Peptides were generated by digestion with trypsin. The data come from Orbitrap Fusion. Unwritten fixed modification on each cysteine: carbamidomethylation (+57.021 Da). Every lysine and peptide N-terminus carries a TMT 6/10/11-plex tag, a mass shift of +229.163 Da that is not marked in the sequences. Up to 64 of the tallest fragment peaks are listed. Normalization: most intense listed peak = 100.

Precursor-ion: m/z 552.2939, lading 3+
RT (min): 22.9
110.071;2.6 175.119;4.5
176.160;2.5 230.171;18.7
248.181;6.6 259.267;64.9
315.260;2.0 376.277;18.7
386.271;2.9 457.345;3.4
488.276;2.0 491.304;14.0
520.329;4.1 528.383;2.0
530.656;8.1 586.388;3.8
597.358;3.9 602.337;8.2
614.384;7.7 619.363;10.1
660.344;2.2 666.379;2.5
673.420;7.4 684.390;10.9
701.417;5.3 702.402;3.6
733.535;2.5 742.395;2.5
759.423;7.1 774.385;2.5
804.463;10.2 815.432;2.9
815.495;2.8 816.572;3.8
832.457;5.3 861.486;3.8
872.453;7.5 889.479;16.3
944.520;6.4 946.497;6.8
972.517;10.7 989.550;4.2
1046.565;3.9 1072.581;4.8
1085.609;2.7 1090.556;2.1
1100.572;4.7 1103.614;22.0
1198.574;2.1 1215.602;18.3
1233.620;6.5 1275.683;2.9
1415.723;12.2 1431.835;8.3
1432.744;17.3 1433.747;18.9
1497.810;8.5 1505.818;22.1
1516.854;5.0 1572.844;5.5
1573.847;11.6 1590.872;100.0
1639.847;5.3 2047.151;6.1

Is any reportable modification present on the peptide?
Yes, record oxidation on M7.

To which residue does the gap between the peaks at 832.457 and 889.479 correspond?
Gap: 57.022 | Match: glycine (G) | Residue mass: 57.021

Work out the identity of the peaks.
376.277  y1
230.171  intact tag
1215.602  b9-CH4SO
889.479  b6
491.304  y2
684.390  b4-NH3
972.517  b7-CH4SO
804.463  a5
619.363  y3
602.337  y3-NH3
614.384  b3
872.453  b6-NH3
673.420  a4
759.423  y5-CH4SO
701.417  b4
832.457  b5
1100.572  b8-CH4SO
597.358  b3-NH3
586.388  a3
861.486  a6
702.402  y4-CH4SO
457.345  a2
815.432  b5-NH3
386.271  b1

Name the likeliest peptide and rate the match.
RVESMGM[+15.9949]QDK
Certainty: secure

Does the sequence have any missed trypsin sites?
Yes; the enzyme missed 1, after R1.